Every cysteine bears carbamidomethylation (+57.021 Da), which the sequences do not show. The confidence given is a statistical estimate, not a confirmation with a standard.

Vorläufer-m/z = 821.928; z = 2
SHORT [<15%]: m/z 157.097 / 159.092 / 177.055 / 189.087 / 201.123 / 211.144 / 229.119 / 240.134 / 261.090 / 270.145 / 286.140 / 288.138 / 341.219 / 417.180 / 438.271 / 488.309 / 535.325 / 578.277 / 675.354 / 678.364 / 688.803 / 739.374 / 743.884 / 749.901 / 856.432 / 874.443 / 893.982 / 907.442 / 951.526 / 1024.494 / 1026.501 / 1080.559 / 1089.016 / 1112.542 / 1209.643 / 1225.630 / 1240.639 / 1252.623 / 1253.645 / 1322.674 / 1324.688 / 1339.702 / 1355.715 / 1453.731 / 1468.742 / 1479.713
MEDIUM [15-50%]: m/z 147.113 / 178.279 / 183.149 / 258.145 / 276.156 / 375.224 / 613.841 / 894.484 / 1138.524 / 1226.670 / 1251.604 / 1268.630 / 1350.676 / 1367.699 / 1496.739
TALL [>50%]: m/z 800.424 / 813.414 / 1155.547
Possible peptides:
- [Carbamyl]-LMEPERLNEIVEK, good
Mods: carbamylation on the N-terminus
Formula: C70H119N19O24S
Theoretical neutral mass: 1641.8396 Da
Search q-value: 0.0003
Organism: Homo sapiens
Fragment matches: 147.11 (y1+), 276.16 (y2+), 375.22 (y3+), 488.31 (y4+), 1226.67 (y10+), 613.84 (y10++), 1355.72 (y11+), 678.36 (y11++), 743.88 (y12++), 157.10 (b1+), 288.14 (b2+), 417.18 (b3+), 1026.50 (b8+), 1155.55 (b9+), 578.28 (b9++), 1268.63 (b10+), 1367.70 (b11+), 1496.74 (b12+), 258.15 (y2-H2O+), 1209.64 (y10-NH3+), 1468.74 (y12-H2O+), 1138.52 (b9-NH3+), 1251.60 (b10-NH3+), 1350.68 (b11-NH3+), 675.35 (b11-H2O++), 1479.71 (b12-NH3+), 1240.64 (a10+), 1339.70 (a11+), 813.41 (prec-NH3++), 201.12 (internal VE-CO), 229.12 (internal VE), 261.09 (internal ME), 739.37 (internal PERLNE)

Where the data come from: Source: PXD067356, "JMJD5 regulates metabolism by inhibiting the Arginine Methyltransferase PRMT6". Species in the dataset: Homo sapiens and Mus musculus. Sample details: genotype: JMJD5 catalytically dead mutant. The peptides come from proteins digested with trypsin. Acquisition: HCD on Orbitrap Fusion Lumos.